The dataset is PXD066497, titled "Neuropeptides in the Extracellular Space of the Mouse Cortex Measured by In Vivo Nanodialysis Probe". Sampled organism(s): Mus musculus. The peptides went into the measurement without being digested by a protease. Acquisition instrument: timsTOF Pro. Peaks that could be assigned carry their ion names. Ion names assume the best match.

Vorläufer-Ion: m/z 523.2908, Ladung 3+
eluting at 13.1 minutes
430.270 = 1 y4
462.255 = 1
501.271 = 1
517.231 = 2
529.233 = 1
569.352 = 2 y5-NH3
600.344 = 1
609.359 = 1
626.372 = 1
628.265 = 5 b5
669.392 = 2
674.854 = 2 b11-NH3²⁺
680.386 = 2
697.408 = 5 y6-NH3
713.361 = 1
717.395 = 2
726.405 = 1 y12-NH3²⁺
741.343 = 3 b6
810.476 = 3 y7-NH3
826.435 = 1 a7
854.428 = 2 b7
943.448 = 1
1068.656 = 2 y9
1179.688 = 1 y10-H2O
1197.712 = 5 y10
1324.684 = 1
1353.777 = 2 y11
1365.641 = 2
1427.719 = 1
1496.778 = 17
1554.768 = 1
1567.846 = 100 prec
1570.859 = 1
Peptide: [Acetyl]-GDREQLLQRARLA
Assignment confidence: almost certain, 99%
Formula: C65H114N24O21; Calculated monoisotopic mass: 1566.8590 Da; Mass error: -5.4 ppm; Backbone bonds with an ion: 7 of 12; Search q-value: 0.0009; Order not fixed by the main ion series: G1-D2, Q8-R9, A10-A13